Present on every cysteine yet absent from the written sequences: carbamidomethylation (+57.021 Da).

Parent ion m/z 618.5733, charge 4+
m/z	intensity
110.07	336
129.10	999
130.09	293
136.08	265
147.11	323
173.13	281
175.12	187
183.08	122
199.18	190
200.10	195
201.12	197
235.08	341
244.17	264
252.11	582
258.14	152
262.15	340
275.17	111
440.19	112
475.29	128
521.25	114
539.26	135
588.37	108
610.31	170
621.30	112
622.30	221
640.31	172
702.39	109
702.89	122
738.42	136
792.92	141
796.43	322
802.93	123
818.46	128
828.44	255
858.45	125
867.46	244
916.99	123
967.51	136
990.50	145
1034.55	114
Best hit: NHSTVTVEEAKAEKETELSLQK
Confidence: highly likely, 90%
Lower-ranked matches: none close
Modified residues: none | Elemental formula: C104H175N29O40 | Calculated mass: 2470.2551 Da | Mass error: +3.6 ppm | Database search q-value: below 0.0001 | Precursor neutral mass: 2470.264 Da
Labelled peaks:
* 110.07 = immonium H
* 129.10 = y1-H2O
* 130.09 = y1-NH3
* 147.11 = y1
* 173.13 = internal TV-CO
* 201.12 = internal TV
* 235.08 = b2-NH3
* 252.11 = b2
* 258.14 = y2-NH3
* 275.17 = y2
* 440.19 = b4
* 475.29 = y4
* 521.25 = b5-H2O
* 539.26 = b5
* 622.30 = b6-H2O
* 640.31 = b6
* 702.39 = y12++
* 702.89 = y12++ isotope
* 818.46 = y7
* 858.45 = y15-NH3++

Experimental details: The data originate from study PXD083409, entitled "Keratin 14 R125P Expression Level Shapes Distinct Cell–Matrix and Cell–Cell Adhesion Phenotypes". Source species: Homo sapiens. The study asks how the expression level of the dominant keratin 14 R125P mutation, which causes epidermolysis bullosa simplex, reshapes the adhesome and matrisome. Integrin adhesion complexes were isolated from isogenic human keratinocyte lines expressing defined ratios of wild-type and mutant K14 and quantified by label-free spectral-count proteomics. Protease used: trypsin. Acquisition instrument: Q Exactive HF.